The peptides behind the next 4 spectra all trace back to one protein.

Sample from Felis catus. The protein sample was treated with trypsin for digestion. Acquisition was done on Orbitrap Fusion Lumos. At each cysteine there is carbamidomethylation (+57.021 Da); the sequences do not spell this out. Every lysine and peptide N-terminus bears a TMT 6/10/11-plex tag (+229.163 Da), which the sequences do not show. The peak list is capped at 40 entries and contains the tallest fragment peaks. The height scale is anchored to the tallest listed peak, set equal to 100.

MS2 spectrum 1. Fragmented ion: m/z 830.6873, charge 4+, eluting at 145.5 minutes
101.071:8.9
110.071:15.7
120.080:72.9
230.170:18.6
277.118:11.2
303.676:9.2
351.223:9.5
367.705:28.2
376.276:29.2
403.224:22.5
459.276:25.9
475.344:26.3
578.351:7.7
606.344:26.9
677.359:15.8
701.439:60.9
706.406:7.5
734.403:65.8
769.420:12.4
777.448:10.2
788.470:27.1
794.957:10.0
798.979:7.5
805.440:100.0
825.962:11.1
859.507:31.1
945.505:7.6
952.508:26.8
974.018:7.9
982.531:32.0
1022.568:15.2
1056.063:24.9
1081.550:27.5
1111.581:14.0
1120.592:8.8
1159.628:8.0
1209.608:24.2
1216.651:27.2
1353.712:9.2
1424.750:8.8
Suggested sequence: AGTFQAFEQFGQQLLAHGHYASPEVK
Match confidence: 99%
Peak labels:
- imm(Q), 101.071
- imm(H), 110.071
- imm(F), 120.080
- whole tag, 230.170
- int FE, 277.118
- y4^2+, 351.223
- y1, 376.276
- b3, 459.276
- y2, 475.344
- a4, 578.351
- b4, 606.344
- y10^2+, 677.359
- y4, 701.439
- a5, 706.406
- b5, 734.403
- y12^2+, 769.420
- a6, 777.448
- y5, 788.470
- b6, 805.440
- y13^2+, 825.962
- y6, 859.507
- y15-NH3^2+, 945.505
- b7, 952.508
- y16-NH3^2+, 974.018
- y16^2+, 982.531
- y7, 1022.568
- y17^2+, 1056.063
- b8, 1081.550
- y18-NH3^2+, 1111.581
- y8, 1159.628
- b9, 1209.608
- y9, 1216.651
- y10, 1353.712
- y11, 1424.750

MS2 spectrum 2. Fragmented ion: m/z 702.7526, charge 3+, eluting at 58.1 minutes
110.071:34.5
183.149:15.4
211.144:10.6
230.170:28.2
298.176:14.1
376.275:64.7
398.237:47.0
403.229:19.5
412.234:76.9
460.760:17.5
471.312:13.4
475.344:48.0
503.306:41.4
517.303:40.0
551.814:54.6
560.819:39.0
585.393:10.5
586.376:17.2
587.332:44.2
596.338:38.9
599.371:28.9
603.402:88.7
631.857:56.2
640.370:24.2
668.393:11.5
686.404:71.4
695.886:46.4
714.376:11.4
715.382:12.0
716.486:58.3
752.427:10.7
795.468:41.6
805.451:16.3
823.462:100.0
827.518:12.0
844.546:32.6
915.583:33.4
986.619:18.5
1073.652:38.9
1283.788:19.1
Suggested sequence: LQQSHPLSAAQIQVK
Match confidence: 99%
Peak labels:
- imm(H), 110.071
- int PL-CO, 183.149
- int PL, 211.144
- whole tag, 230.170
- int PLS, 298.176
- y1, 376.275
- b5-H2O^2+, 403.229
- b5^2+, 412.234
- b6^2+, 460.760
- b2, 471.312
- y2, 475.344
- b7^2+, 517.303
- b8-H2O^2+, 551.814
- b8^2+, 560.819
- y3-H2O, 585.393
- y3-NH3, 586.376
- b9-H2O^2+, 587.332
- b9^2+, 596.338
- b3, 599.371
- y3, 603.402
- b10^2+, 631.857
- b4-H2O, 668.393
- b4, 686.404
- b11^2+, 695.886
- y4, 716.486
- b12^2+, 752.427
- a5, 795.468
- b5-H2O, 805.451
- b5, 823.462
- y5-NH3, 827.518
- y5, 844.546
- y6, 915.583
- y7, 986.619
- y8, 1073.652
- y10, 1283.788

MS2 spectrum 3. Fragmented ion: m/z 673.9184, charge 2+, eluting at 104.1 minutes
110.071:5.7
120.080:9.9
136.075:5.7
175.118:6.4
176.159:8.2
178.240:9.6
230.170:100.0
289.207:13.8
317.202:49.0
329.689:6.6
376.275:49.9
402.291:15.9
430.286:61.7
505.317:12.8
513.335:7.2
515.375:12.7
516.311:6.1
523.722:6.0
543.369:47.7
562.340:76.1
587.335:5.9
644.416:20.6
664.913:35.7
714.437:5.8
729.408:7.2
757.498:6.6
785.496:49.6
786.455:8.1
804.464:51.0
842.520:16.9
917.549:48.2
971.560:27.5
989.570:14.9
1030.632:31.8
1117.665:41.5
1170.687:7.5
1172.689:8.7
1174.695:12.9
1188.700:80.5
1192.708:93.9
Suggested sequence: SLLELGEK
Match confidence: 99%
Peak labels:
- whole tag, 230.170
- a1, 289.207
- b1, 317.202
- y1, 376.275
- a2, 402.291
- b2, 430.286
- y2, 505.317
- a3, 515.375
- b3, 543.369
- y3, 562.340
- precursor-H2O^2+, 664.913
- a5, 757.498
- b5, 785.496
- y5-H2O, 786.455
- y5, 804.464
- b6, 842.520
- y6, 917.549
- b7, 971.560
- y7, 1030.632

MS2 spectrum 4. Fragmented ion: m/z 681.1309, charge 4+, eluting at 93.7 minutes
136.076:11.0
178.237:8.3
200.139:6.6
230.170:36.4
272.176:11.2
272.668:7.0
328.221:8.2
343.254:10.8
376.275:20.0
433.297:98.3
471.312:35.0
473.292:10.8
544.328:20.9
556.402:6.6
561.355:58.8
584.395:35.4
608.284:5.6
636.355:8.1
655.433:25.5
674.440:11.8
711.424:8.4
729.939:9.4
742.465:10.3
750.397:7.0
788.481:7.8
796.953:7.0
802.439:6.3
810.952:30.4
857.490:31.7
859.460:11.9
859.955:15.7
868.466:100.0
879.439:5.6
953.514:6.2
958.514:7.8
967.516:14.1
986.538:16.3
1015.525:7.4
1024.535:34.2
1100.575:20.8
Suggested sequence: LQIASDENYKDPTNLQGK
Match confidence: 99%
Peak labels:
- imm(Y), 136.076
- whole tag, 230.170
- y3-NH3^2+, 272.668
- b1, 343.254
- y1, 376.275
- y2, 433.297
- b2, 471.312
- int KD, 473.292
- y3-NH3, 544.328
- a3, 556.402
- y3, 561.355
- b3, 584.395
- int YKD, 636.355
- b4, 655.433
- y4, 674.440
- y9^2+, 729.939
- b5, 742.465
- int NYKD, 750.397
- y5, 788.481
- b10-NH3^2+, 802.439
- b10^2+, 810.952
- b6, 857.490
- b11-H2O^2+, 859.460
- b11-NH3^2+, 859.955
- b11^2+, 868.466
- b13-H2O^2+, 958.514
- b13^2+, 967.516
- b7, 986.538
- b14-H2O^2+, 1015.525
- b14^2+, 1024.535
- b8, 1100.575

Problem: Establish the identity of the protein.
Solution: Spectrin alpha, non-erythrocytic 1 (SPTAN1, A0ABI8AFI9).